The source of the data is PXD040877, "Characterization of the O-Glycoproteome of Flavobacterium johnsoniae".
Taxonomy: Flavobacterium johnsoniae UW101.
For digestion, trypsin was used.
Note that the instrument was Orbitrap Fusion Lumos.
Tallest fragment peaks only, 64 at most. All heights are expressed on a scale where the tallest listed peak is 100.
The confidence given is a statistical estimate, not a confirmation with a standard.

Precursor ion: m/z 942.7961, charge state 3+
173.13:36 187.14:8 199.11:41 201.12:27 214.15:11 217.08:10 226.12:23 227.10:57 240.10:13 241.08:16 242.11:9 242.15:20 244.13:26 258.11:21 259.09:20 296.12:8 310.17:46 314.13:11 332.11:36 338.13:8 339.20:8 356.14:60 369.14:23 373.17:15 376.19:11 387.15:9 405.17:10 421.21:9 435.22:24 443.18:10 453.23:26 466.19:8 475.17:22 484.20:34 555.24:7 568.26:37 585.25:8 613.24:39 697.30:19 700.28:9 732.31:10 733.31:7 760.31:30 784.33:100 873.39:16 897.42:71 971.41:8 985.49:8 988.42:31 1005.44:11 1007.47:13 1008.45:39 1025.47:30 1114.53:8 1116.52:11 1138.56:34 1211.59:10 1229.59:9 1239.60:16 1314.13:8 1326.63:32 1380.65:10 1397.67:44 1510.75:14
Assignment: ISPEEQEFLDKIASTLQISEDE[Methyl]YK
Posterior probability: 90%
Next best: none in contention
Mods: methylation on E22 | Formula: C125H196N28O46 | Calculated monoisotopic mass: 2825.3859 Da | Mass error: -6.9 ppm | Share of listed intensity explained: 83% | Measured neutral mass: 2825.366 Da | Order not shown by the fragments: I1-S2, P3-K11, Y23-K24
Fragment ions: 173.13 a2, 199.11 int(PE-CO), 201.12 b2, 214.15 int(LQ-CO), 217.08 int(SE), 227.10 int(PE), 240.10 int(EQ-H2O), 241.08 int(EE-H2O), 242.15 int(LQ), 244.13 int(DK), 258.11 int(EQ), 259.09 int(EE), 296.12 int(SPE-H2O), 310.17 y2, 314.13 int(SPE), 332.11 int(SED), 338.13 int(PEE-H2O), 356.14 int(PEE), 369.14 int(EEQ-H2O), 376.19 int(FLD), 387.15 int(EEQ), 405.17 int(QEF), 435.22 y3-H2O, 443.18 int(SPEE), 453.23 y3, 475.17 int(SEDE[Methyl]), 484.20 int(PEEQ), 568.26 y4, 613.24 int(PEEQE), 697.30 y5, 760.31 int(PEEQEF), 784.33 y6, 897.42 y7, 1007.47 y8-H2O, 1008.45 y8-NH3, 1025.47 y8, 1138.56 y9, 1239.60 y10, 1326.63 y11, 1380.65 y12-NH3, 1397.67 y12, 1510.75 y13